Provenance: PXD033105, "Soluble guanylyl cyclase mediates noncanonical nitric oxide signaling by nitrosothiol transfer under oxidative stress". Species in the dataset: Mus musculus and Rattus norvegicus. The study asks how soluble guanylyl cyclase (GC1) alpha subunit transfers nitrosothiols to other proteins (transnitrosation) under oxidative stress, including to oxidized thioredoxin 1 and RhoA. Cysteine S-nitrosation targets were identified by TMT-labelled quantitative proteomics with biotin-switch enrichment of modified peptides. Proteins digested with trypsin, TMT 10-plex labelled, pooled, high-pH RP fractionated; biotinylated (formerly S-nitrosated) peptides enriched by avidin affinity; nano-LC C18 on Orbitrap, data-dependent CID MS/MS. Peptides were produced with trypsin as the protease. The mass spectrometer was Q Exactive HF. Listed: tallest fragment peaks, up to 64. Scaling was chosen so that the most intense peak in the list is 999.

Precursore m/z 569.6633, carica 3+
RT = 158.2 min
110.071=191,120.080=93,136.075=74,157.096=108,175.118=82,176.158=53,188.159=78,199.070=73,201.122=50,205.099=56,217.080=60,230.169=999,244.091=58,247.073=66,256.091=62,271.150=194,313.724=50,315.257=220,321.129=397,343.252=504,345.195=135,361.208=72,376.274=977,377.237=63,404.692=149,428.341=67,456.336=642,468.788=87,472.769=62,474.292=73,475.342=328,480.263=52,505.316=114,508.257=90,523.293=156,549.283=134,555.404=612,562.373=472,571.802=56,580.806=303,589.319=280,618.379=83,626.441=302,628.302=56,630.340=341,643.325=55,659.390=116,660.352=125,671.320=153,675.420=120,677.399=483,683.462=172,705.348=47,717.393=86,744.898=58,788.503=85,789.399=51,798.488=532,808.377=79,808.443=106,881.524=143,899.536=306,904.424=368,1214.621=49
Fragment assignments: 376.274 [y1 +K(+229.16)] | 475.342 [y2 +V] | 562.373 [y3 +S] | 677.399 [y4 +D] | 808.443 [y5 +M] | 343.252 [b1 +(+229.16)-I] | 456.336 [b2 +L] | 555.404 [b3 +V] | 626.441 [b4 +A] | 683.462 [b5 +G] | 798.488 [b6 +D] | 899.536 [b7 +T] | 659.390 [y4-18] | 881.524 [b7-18] | 1214.621 [b10-18] | 315.257 [a1] | 428.341 [a2] | 199.070 [DT-18 internal] | 217.080 [DT internal] | 244.091 [AGD internal] | 247.073 [MD internal] | 230.169 [cleaved tag]
Leading candidate: (+229.16)-ILVAGDTMDSVK(+229.16), 99%
Mods: a TMT 6/10/11-plex tag on the N-terminus and a TMT 6/10/11-plex tag on K12 | Share of listed intensity explained: 59% | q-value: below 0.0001 | Precursor neutral mass: 1705.968 Da | Residues the ladder does not order: none